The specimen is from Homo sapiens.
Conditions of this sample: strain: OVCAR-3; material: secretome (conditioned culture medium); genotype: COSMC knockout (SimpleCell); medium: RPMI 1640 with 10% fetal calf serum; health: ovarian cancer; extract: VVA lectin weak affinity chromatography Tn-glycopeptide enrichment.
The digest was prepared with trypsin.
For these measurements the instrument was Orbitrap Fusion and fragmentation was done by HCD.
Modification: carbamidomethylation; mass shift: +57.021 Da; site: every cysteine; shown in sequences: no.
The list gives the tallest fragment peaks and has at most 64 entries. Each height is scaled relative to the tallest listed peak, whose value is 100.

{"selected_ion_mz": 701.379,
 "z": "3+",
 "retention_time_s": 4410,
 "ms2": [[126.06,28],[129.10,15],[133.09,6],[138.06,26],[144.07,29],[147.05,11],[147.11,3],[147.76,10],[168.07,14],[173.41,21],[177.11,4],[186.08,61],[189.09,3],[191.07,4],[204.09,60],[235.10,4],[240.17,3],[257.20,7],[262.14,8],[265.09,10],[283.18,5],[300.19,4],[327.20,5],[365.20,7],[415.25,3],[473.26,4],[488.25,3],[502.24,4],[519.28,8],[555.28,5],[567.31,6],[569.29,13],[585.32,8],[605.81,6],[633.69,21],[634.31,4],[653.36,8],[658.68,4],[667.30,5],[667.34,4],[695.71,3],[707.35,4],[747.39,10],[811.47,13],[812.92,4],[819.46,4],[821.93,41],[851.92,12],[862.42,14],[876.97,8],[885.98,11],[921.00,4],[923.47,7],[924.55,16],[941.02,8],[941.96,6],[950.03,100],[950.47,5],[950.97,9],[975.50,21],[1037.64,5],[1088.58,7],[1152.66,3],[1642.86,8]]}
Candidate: KKPT(+203.08)ENIIIDLDKEDK (confidence 90%)
Modified residues: O-linked sugar of composition HexNAc1 on T4
Calculated monoisotopic mass: 2101.1154 Da
Bonds covered: 10 of 15
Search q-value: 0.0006
Source protein: Versican core protein (VCAN, P13611)
Location: 2537-2552
Taxon: Homo sapiens
Stretches of unproven order: P3-I7, K13-E14
Fragment annotation: 129.10 is b2++, 138.06 is oxonium HexNAc fragment, 144.07 is oxonium HexNAc fragment, 147.11 is y1+, 168.07 is oxonium HexNAc-2H2O, 186.08 is oxonium HexNAc-H2O, 204.09 is oxonium HexNAc, 240.17 is b2-NH3+, 257.20 is b2+, 262.14 is y2+, 327.20 is KPT internal, 488.25 is y8++, 519.28 is y4+, 555.28 is PTENI internal, 567.31 is b5-NH3+, 633.69 is Y0+++, 634.31 is y5+, 747.39 is y6+, 811.47 is b7+, 812.92 is y14-H2O++, 819.46 is b14++, 821.93 is y14++, 862.42 is y7+, 876.97 is b15++, 885.98 is y15++, 924.55 is b8+, 950.03 is Y0++, 975.50 is y8+, 1037.64 is b9+, 1088.58 is y9+, 1152.66 is b10+, 1642.86 is y14+